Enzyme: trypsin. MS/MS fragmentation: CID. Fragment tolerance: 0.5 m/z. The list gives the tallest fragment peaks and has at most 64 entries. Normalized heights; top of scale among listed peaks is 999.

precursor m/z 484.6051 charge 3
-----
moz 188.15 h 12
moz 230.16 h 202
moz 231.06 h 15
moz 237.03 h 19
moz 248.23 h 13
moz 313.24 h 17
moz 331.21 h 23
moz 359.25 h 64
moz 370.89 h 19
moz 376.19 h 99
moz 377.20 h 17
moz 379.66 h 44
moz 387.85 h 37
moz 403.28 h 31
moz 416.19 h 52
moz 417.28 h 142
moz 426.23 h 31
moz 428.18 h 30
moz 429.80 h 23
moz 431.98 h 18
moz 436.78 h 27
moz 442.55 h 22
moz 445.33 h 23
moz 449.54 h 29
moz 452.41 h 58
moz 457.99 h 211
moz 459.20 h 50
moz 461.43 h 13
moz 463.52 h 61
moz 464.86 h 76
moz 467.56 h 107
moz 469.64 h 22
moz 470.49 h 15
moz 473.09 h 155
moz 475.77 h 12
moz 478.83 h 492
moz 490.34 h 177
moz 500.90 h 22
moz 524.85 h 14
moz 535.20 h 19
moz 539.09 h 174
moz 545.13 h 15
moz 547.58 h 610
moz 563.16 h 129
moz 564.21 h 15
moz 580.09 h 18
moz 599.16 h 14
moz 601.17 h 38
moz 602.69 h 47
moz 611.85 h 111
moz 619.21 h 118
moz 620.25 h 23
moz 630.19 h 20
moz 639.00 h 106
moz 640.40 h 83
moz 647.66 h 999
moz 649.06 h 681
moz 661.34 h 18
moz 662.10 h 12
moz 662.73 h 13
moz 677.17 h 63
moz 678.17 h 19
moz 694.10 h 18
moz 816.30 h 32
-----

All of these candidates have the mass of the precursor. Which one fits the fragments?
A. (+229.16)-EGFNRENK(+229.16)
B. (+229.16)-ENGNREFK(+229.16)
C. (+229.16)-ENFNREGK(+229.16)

A, which is (+229.16)-EGFNRENK(+229.16).

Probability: 0.99
Peak identities:
331.21	a1
376.19	y1
377.20	y1 isotope
416.19	b2
417.28	b5^2+
445.33	y5^2+
478.83	p-18^3+
490.34	y2
539.09	b7^2+
547.58	y7^2+
563.16	b3
564.21	b3 isotope
619.21	y3
620.25	y3 isotope
677.17	b4
678.17	b4 isotope